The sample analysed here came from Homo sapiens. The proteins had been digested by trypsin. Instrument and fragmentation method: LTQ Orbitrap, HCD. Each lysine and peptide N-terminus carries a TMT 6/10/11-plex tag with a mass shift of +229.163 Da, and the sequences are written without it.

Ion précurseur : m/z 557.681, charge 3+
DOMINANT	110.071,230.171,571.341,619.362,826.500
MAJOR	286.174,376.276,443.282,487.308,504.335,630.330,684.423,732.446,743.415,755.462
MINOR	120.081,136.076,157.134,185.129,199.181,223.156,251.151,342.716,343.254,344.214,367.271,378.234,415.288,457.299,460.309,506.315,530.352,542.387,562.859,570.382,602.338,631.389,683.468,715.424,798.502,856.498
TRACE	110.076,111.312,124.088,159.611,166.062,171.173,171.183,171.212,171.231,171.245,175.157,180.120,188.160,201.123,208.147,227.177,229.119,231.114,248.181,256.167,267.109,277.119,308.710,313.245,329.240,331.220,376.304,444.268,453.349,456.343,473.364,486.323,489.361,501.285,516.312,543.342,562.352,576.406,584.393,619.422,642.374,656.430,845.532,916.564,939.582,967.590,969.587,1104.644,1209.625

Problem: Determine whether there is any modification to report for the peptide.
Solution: Nope.

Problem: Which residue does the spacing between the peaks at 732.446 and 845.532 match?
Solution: The gap amounts to 113.086; the matching residue is leucine or isoleucine (L/I) at residue mass 113.084.

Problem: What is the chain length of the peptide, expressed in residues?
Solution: The peptide has 11 residues.

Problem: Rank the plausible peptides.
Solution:
- NVQIAAILDQK 99%

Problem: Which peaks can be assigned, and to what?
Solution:
157.13 internal IA-CO
185.13 internal IA
199.18 internal IL-CO
201.12 internal LD-CO
227.18 internal IL
229.12 internal LD
230.17 whole tag
256.17 internal IAA
344.21 b1
376.28 y1
415.29 a2
443.28 b2
486.32 y2-H2O
487.31 y2-NH3
504.34 y2
543.34 a3
571.34 b3
602.34 y3-NH3
619.36 y3
656.43 a4
684.42 b4
715.42 y4-NH3
732.45 y4
755.46 b5
798.50 a6
826.50 b6
845.53 y5
916.56 y6
939.58 b7
969.59 y7-H2O

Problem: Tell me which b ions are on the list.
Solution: b1, b2, b3, b4, b5, b6 and b7.

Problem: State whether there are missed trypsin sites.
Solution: Zero missed sites.

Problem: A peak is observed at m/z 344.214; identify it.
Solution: It is b1 at m/z 344.214: the first residue (N), charge 1+.